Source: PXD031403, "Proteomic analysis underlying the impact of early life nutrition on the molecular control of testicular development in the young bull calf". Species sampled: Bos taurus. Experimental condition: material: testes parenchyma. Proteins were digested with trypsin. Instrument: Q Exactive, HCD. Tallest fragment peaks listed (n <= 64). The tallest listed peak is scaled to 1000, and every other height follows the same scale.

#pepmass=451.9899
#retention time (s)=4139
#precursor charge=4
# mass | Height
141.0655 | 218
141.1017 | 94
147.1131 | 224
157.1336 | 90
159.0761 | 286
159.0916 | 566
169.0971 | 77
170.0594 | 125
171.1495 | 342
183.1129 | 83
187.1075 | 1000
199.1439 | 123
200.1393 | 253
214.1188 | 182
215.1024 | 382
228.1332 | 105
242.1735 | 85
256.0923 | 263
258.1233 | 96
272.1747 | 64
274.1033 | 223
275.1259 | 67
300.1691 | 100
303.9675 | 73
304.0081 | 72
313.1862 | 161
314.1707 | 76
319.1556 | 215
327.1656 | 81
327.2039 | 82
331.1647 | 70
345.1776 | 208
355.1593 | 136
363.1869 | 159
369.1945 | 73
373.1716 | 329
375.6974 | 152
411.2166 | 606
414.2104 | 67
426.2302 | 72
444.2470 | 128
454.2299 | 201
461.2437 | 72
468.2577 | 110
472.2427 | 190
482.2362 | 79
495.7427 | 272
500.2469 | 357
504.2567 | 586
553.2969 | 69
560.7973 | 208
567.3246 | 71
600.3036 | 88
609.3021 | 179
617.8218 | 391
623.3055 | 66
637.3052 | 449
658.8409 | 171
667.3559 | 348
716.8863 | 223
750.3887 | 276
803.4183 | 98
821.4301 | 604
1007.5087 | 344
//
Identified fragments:
y1 +K: 147.1131
y3 +SE: 363.1869
y4 +H: 500.2469
y5 +H: 637.3052
y5++: 319.1556
y6 +L: 750.3887
y6++: 375.6974
y7 +A: 821.4301
y7++: 411.2166
y8 +W: 1007.5087
y8++: 504.2567
y9++ +L: 560.7973
y10++ +N: 617.8218
y11++ +V: 667.3559
y12++ +V: 716.8863
b2 +GT: 159.0761
b3 +D: 274.1033
b4 +V: 373.1716
b5 +V: 472.2427
y3-H2O: 345.1776
y4-H2O: 482.2362
y7-H2O: 803.4183
y8-NH3++: 495.7427
y10-NH3++: 609.3021
y11-NH3++: 658.8409
b2-H2O: 141.0655
b3-H2O: 256.0923
b4-H2O: 355.1593
b5-H2O: 454.2299
b6-H2O: 553.2969
a5: 444.2470
int(VV-CO): 171.1495
int(DV-CO): 187.1075
int(VV): 199.1439
int(NL-CO): 200.1393
int(VN): 214.1188
int(DV): 215.1024
int(NL): 228.1332
int(WA): 258.1233
int(LW-CO): 272.1747
int(HH): 275.1259
int(LW): 300.1691
int(VVN): 313.1862
int(DVV): 314.1707
int(VNL): 327.2039
int(NLW): 414.2104
W immonium: 159.0916
Putative peptide: GTDVVVNLWALHHSEK - very strong, 99%
Elemental formula: C81H125N23O24 | Calculated monoisotopic mass: 1803.9268 Da | Mass error: +2.1 ppm | Share of listed intensity explained: 89% | Backbone bonds with an ion: 13 of 15 | Observed mass: 1803.930 Da | Residues whose order the peaks leave open: G1-T2, S14-E15